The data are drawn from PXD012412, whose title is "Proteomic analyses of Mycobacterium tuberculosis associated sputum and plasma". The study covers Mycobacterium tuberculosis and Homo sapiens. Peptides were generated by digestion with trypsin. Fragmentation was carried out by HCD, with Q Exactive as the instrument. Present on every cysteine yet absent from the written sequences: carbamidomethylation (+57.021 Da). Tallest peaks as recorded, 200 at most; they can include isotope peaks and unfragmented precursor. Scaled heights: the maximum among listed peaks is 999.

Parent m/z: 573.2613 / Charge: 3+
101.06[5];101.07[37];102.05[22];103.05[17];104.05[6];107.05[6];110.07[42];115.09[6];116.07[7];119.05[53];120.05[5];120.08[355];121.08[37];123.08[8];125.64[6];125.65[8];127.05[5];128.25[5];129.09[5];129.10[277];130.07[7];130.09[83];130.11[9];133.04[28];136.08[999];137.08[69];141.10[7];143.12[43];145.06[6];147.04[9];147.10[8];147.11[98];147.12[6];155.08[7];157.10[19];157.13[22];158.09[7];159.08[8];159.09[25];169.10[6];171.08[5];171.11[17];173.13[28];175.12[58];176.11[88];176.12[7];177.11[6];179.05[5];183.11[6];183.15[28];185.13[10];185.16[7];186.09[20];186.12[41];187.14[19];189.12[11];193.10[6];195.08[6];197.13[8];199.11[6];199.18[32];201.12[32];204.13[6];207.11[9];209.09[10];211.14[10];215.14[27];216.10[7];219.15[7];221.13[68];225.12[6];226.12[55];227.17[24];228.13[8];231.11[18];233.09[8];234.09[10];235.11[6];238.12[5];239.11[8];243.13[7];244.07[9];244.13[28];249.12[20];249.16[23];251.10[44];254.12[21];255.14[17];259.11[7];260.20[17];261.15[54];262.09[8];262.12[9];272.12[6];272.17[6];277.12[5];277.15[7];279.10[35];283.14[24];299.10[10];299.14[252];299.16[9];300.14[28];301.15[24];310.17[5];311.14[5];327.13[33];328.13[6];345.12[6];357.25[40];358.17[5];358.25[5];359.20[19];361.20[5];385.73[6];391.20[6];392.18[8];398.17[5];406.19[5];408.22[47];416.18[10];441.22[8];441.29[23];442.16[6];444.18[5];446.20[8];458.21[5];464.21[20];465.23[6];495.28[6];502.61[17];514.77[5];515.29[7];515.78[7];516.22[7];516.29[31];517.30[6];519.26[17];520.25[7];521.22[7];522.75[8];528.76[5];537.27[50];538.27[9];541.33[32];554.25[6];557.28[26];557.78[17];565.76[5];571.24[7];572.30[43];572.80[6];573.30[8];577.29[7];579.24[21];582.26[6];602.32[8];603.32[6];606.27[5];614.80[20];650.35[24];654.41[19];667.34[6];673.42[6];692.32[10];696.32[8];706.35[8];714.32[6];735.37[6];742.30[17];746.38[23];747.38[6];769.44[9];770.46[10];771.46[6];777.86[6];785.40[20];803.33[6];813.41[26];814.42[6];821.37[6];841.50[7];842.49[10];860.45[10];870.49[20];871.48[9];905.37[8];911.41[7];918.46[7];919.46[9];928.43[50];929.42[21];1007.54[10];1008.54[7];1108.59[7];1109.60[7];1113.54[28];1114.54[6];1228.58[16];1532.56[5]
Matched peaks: 147.11 (y1) | 261.15 (y2) | 408.22 (y3) | 537.27 (y4) | 650.35 (y5) | 813.41 (y6) | 928.43 (y7) | 528.76 (y8^2) | 1113.54 (y9) | 557.28 (y9^2) | 1228.58 (y10) | 614.80 (y10^2) | 696.32 (y11^2) | 777.86 (y12^2) | 327.13 (b2) | 905.37 (b7) | 129.10 (y1-H2O) | 130.09 (y1-NH3) | 244.13 (y2-NH3) | 391.20 (y3-NH3) | 519.26 (y4-H2O) | 911.41 (y7-NH3) | 520.25 (y8-NH3^2) | 444.18 (b7-H2O^2) | 582.26 (b9-H2O^2) | 299.14 (a2) | 186.12 (int. GK) | 215.14 (int. IE-CO) | 225.12 (int. IE-H2O) | 243.13 (int. IE) | 249.12 (int. EF-CO) | 249.16 (int. YI-CO) | 251.10 (int. YD-CO) | 259.11 (int. EF-H2O) | 262.12 (int. FN) | 277.12 (int. EF) | 277.15 (int. YI) | 279.10 (int. YD) | 301.15 (int. DGK) | 406.19 (int. YIE) | 416.18 (int. DGKD) | 442.16 (int. YYD) | 464.21 (int. YDGK) | 521.22 (int. DYIE) | 102.05 (immonium E) | 120.08 (immonium F) | 136.08 (immonium Y) | 121.08 (immonium F iso1) | 130.11 (y1-H2O iso1) | 137.08 (immonium Y iso1) | 300.14 (a2 iso1) | 538.27 (y4 iso1) | 557.78 (y9^2 iso1) | 1114.54 (y9 iso1)
ID: YYYDGKDYIEFNK (confidence 0.99)
Mods: none
Elemental formula: C82H108N16O25
Precursor error: -3.0 ppm
Matched intensity: 61%
Bonds covered: 12 of 12
Residues the ladder does not order: none